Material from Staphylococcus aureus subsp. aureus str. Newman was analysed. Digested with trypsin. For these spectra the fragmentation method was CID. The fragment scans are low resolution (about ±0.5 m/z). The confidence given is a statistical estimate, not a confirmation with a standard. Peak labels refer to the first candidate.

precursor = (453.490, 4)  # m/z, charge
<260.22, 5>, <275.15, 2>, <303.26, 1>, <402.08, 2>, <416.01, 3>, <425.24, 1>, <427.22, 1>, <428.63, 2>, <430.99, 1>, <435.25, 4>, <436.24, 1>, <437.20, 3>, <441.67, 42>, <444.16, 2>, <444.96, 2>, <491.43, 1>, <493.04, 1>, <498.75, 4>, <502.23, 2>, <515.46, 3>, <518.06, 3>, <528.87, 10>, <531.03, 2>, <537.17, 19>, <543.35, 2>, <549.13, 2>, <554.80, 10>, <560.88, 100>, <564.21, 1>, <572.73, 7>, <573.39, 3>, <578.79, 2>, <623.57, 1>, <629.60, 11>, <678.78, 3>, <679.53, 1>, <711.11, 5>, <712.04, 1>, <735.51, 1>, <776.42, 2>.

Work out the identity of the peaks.
260.22 is y2, 515.46 is y9^2+, 572.73 is y10^2+, 629.60 is y11^2+, 678.78 is y12^2+, 498.75 is y13^3+, 560.88 is y15^3+, 554.80 is y15-18^3+, 437.20 is b4-18, 537.17 is y14^3+ or b5-17

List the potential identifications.
MADHVIDNLGDKLELK
Match confidence: near certain